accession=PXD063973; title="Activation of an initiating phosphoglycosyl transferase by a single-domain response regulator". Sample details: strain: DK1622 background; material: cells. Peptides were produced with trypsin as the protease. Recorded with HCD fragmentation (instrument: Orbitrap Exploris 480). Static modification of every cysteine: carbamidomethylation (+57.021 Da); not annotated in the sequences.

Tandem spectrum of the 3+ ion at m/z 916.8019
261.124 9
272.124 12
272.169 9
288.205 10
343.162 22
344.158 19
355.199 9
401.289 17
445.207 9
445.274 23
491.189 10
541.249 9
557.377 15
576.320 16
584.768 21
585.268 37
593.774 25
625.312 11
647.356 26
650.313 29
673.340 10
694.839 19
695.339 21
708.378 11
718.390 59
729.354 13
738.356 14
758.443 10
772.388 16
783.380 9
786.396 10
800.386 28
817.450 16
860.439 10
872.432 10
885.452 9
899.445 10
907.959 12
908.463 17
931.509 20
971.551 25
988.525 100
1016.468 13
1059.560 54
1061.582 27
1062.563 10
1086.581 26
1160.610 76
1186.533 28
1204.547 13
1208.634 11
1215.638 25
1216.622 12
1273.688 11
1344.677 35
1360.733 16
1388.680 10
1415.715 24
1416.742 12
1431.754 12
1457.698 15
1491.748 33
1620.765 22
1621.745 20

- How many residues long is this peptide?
  29 residues.

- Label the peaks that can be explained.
  445.274 [y5]; 576.320 [y6]; 647.356 [y7]; 718.390 [y8]; 817.450 [y9]; 931.509 [y10]; 988.525 [y11]; 1059.560 [y12]; 1160.610 [y13]; 1273.688 [y14]; 1360.733 [y15]; 1431.754 [y16]; 344.158 [b4]; 445.207 [b5]; 800.386 [b8]; 1016.468 [b10]; 1204.547 [b12]; 1388.680 [b14]; 1186.533 [b12-H2O]; 1457.698 [b15-H2O]; 343.162 [internal NID]

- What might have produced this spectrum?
  SAGQTQNIDTTSLASLTAGNVAAMGGLAK (secure)

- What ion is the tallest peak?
  Assignment for m/z 988.525: y11, i.e. the last 11 residues (GNVAAMGGLAK), charge 1+.

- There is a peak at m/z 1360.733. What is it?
  The ion y15 gives the peak at m/z 1360.733; it corresponds to the last 15 residues (SLTAGNVAAMGGLAK), charge 1+.